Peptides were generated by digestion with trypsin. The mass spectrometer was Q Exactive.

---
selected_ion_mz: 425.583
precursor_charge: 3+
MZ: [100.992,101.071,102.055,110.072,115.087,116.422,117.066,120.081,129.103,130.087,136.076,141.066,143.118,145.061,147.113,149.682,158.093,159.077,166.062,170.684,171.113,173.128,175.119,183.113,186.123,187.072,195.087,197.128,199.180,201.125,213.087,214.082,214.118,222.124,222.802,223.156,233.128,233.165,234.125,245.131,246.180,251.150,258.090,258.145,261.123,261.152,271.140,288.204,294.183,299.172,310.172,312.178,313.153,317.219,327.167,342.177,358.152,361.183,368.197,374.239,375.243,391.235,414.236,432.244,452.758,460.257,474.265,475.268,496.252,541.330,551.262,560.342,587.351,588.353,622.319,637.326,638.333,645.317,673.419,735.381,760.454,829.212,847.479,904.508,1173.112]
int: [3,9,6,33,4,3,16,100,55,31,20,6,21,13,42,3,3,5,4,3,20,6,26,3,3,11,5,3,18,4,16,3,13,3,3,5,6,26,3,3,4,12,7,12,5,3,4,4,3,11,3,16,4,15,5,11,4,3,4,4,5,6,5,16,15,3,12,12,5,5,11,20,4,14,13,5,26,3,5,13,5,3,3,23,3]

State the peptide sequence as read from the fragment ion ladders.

The uncharged mass of the precursor at m/z 425.583 (3+) is 1273.727 Da.

y series | from C-terminus | start H2O + H+ (19.018):
y1 147.113: +128.095 = K
y3 317.219: +170.106 = possibly A + V, or G + L/I
y4 432.244: +115.025 = D
y5 560.342: +128.098 = K
y6 673.419: +113.077 = L/I
y7 760.454: +87.035 = S
y8 847.479: +87.025 = S
y9 904.508: +57.029 = G
From the final y ion to the whole peptide (MH+): 370.23 = a gap, not read here

The b ions, taken from the N-terminus, build up from a proton (1.007):
b2 145.061: +144.054 = possibly G + S
b3 258.145: +113.084 = L/I

Between the cleavages of b 258.145 and y 904.508, by the precursor mass: 113.09 = L/I

From these steps alone: [144.054 Da]LLGSSLKD[170.106 Da]K. L = Leu or Ile.

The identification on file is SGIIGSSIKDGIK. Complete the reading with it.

The gap of 144.054 is SG, calculated 144.053.
The gap of 170.106 is GI, calculated 170.106.
The peptide's calculated mass is 1273.724 Da.

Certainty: 0.99
Fragment ions:
147.113  y_1
317.219  y_3
432.244  y_4
560.342  y_5
673.419  y_6
760.454  y_7
847.479  y_8
904.508  y_9
452.758  y_9^2
145.061  b_2
258.145  b_3
129.103  y_1-18
130.087  y_1-17
414.236  y_4-18
117.066  a_2